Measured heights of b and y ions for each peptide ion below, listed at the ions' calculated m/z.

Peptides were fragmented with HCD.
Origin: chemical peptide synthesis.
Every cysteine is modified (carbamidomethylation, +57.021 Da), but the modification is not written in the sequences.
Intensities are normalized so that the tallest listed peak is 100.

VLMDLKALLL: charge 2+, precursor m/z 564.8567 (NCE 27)
- 132.102, int 22 [y1]
- 213.160, int 69 [b2]
- 245.186, int 19 [y2]
- 344.200, int 3 [b3]
- 442.767, int 1 [b8 2+]
- 458.780, int 5 [y8 2+]
- 459.227, int 6 [b4]
- 499.309, int 1 [b9 2+]
- 515.322, int 3 [y9 2+]
- 557.402, int 10 [y5]
- 572.311, int 4 [b5]
- 670.486, int 14 [y6]
- 700.406, int 3 [b6]
- 771.443, int 14 [b7]
- 884.527, int 39 [b8]
- 916.554, int 100 [y8]
- 997.611, int 20 [b9]
- 1029.638, int 12 [y9]

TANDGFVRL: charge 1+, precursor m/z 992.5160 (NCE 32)
- 173.092, int 2 [b2]
- 288.203, int 3 [y2]
- 387.271, int 3 [y3]
- 402.162, int 2 [b4]
- 591.361, int 100 [y5]
- 606.252, int 6 [b6]
- 705.320, int 3 [b7]
- 706.388, int 3 [y6]
- 861.421, int 9 [b8]

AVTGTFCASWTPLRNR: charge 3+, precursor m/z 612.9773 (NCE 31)
- 171.113, int 15 [b2]
- 175.119, int 4 [y1]
- 272.160, int 2 [b3]
- 289.162, int 1 [y2]
- 378.727, int 1 [y6 2+]
- 471.767, int 1 [y7 2+]
- 515.283, int 4 [y8 2+]
- 550.802, int 8 [y9 2+]
- 577.298, int 1 [b6]
- 630.817, int 18 [y10 2+]
- 704.351, int 22 [y11 2+]
- 754.875, int 14 [y12 2+]
- 774.885, int 3 [b14 2+]
- 783.386, int 38 [y13 2+]
- 833.910, int 100 [y14 2+]

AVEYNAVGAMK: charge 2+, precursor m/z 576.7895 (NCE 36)
- 147.113, int 23 [y1]
- 171.113, int 100 [b2]
- 278.153, int 30 [y2]
- 300.155, int 17 [b3]
- 349.190, int 17 [y3]
- 406.212, int 100 [y4]
- 505.280, int 50 [y5]
- 576.317, int 37 [y6]
- 577.262, int 3 [b5]
- 648.299, int 2 [b6]
- 690.360, int 44 [y7]
- 853.424, int 44 [y8]
- 982.466, int 49 [y9]
- 1081.535, int 1 [y10]

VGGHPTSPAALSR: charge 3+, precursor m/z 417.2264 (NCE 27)
- 157.097, int 4 [b2]
- 175.119, int 10 [y1]
- 188.121, int 2 [y3 2+]
- 223.640, int 2 [y4 2+]
- 262.151, int 26 [y2]
- 275.143, int 2 [b6 2+]
- 307.685, int 41 [y6 2+]
- 318.659, int 3 [b7 2+]
- 351.178, int 16 [b4]
- 367.185, int 5 [b8 2+]
- 375.235, int 38 [y3]
- 402.704, int 2 [b9 2+]
- 446.272, int 100 [y4]
- 448.230, int 1 [b5]
- 450.251, int 7 [y9 2+]
- 517.309, int 58 [y5]
- 518.780, int 6 [y10 2+]
- 547.291, int 2 [y11 2+]
- 549.278, int 4 [b6]
- 575.802, int 50 [y12 2+]
- 614.362, int 33 [y6]
- 636.310, int 48 [b7]
- 701.394, int 12 [y7]
- 802.442, int 7 [y8]
- 804.400, int 15 [b9]
- 875.437, int 6 [b10]
- 899.495, int 52 [y9]

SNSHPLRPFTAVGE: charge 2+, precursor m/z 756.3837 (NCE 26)
- 148.060, int 4 [y1]
- 202.082, int 4 [b2]
- 205.082, int 11 [y2]
- 289.114, int 2 [b3]
- 304.150, int 7 [y3]
- 375.187, int 2 [y4]
- 396.709, int 1 [b7 2+]
- 426.173, int 46 [b4]
- 476.235, int 3 [y5]
- 518.770, int 2 [b9 2+]
- 523.226, int 1 [b5]
- 543.801, int 1 [y10 2+]
- 569.294, int 13 [b10 2+]
- 604.812, int 79 [b11 2+]
- 612.330, int 16 [y11 2+]
- 636.310, int 6 [b6]
- 654.346, int 100 [b12 2+]
- 655.846, int 11 [y12 2+]
- 682.857, int 30 [b13 2+]
- 712.868, int 1 [y13 2+]
- 720.356, int 11 [y7]
- 792.411, int 19 [b7]
- 876.457, int 7 [y8]
- 989.541, int 4 [y9]
- 1036.532, int 4 [b9]
- 1086.594, int 96 [y10]
- 1137.580, int 3 [b10]
- 1208.617, int 12 [b11]
- 1223.653, int 3 [y11]
- 1307.686, int 5 [b12]
- 1310.685, int 2 [y12]
- 1364.707, int 1 [b13]

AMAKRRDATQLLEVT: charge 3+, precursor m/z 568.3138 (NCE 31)
- 120.066, int 19 [y1]
- 203.085, int 1 [b2]
- 219.134, int 7 [y2]
- 348.177, int 1 [y3]
- 415.227, int 3 [b7 2+]
- 501.269, int 1 [b9 2+]
- 558.318, int 1 [b5]
- 565.298, int 6 [b10 2+]
- 621.840, int 18 [b11 2+]
- 678.382, int 18 [b12 2+]
- 714.419, int 1 [b6]
- 742.904, int 100 [b13 2+]
- 750.928, int 1 [y13 2+]
- 792.438, int 22 [b14 2+]
- 829.446, int 1 [b7]

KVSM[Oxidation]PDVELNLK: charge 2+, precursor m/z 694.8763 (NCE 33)
- 147.113, int 44 [y1]
- 228.171, int 17 [b2]
- 260.197, int 33 [y2]
- 315.203, int 9 [b3]
- 337.663, int 2 [b6 2+]
- 374.240, int 33 [y3]
- 387.197, int 2 [b7 2+]
- 451.718, int 5 [b8 2+]
- 462.238, int 13 [b4]
- 464.261, int 11 [y8 2+]
- 487.324, int 33 [y4]
- 508.260, int 2 [b9 2+]
- 537.779, int 1 [y9 2+]
- 565.282, int 1 [b10 2+]
- 616.366, int 18 [y5]
- 621.824, int 2 [b11 2+]
- 674.318, int 11 [b6]
- 715.435, int 21 [y6]
- 773.386, int 13 [b7]
- 830.462, int 9 [y7]
- 902.429, int 35 [b8]
- 927.515, int 100 [y8]
- 1015.513, int 20 [b9]
- 1074.550, int 5 [y9]
- 1129.556, int 19 [b10]
- 1161.582, int 26 [y10]
- 1242.640, int 3 [b11]
- 1260.650, int 5 [y11]